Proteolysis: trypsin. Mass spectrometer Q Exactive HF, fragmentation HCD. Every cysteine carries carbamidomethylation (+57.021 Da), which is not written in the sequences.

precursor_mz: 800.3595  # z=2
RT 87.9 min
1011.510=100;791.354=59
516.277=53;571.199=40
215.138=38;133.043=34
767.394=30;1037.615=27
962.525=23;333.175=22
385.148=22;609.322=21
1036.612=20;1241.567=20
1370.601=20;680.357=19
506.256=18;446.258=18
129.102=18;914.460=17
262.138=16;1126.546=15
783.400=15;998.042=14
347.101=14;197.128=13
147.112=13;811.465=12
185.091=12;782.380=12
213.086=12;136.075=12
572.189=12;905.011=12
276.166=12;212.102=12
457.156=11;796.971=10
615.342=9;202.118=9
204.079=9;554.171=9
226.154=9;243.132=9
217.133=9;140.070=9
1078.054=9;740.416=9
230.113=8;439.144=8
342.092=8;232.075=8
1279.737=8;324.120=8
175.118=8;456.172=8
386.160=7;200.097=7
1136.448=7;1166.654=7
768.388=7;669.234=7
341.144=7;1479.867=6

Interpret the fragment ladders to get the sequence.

Precursor (2+) at m/z 800.3595: neutral mass 1598.704 Da.

y series read C-terminus first; origin at water plus a proton (19.018):
y1 147.112: +128.094 = K
y2 262.138: +115.026 = D
y3 333.175: +71.037 = A
y4 446.258: +113.083 = L/I
y5 609.322: +163.064 = Y
y6 680.357: +71.035 = A
y7 767.394: +87.037 = S
y8 914.460: +147.066 = F
y9 1011.510: +97.050 = P
y10 1126.546: +115.036 = D
y11 1241.567: +115.021 = D
y12 1370.601: +129.034 = E
Going from the last y ion to the whole peptide (MH+): 229.11 = a gap that may be Q + T (this step gives no order)

These steps get as far as {229.11}EDDPFSAYLADK, leaving the gaps open. Leu and Ile weigh the same, so both are written L.

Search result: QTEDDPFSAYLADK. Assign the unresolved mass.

229.11: QT, 229.106 by calculation
Peptide mass: 1598.710 Da (calculated).

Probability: 0.99
Labelled peaks: 147.112 is y1, 262.138 is y2, 333.175 is y3, 446.258 is y4, 609.322 is y5, 680.357 is y6, 767.394 is y7, 914.460 is y8, 1011.510 is y9, 506.256 is y9 2+, 1126.546 is y10, 1241.567 is y11, 1370.601 is y12, 230.113 is b2, 129.102 is y1-H2O, 212.102 is b2-H2O, 213.086 is b2-NH3, 341.144 is b3-H2O, 456.172 is b4-H2O, 457.156 is b4-NH3, 571.199 is b5-H2O, 572.189 is b5-NH3, 669.234 is b6-NH3, 1136.448 is b10-H2O, 202.118 is a2, 791.354 is precursor-H2O 2+, 136.075 is imm(Y)